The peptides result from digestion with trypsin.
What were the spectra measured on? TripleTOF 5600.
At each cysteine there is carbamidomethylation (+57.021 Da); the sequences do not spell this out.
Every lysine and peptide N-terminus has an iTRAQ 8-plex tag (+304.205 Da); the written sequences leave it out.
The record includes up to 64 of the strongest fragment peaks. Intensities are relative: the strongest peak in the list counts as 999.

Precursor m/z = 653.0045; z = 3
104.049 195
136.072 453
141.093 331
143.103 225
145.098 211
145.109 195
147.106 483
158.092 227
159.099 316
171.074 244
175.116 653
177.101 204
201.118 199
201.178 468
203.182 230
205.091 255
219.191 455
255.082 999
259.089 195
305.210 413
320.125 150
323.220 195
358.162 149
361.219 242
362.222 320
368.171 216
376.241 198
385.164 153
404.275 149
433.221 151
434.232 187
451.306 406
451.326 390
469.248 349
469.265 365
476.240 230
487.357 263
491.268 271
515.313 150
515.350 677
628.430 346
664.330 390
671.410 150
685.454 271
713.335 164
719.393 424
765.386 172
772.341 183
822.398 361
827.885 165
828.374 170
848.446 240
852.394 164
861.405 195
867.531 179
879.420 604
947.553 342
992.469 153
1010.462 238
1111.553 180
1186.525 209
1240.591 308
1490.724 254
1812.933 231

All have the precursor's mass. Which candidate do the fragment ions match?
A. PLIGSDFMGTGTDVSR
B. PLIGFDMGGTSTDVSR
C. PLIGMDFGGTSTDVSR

Pick B, PLIGFDMGGTSTDVSR. Matched b and y ions per candidate: 6 for A, 12 for B and 10 for C.

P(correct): 0.99
Interpreted peaks: 158.09 = y1-NH3, 175.12 = y1, 320.13 = internal GFD, 361.22 = y3, 476.24 = y4, 487.36 = a2, 515.35 = b2, 628.43 = b3, 664.33 = y6, 685.45 = b4, 765.39 = y7, 822.40 = y8, 861.41 = y9-H2O, 879.42 = y9, 947.55 = b6, 1010.46 = y10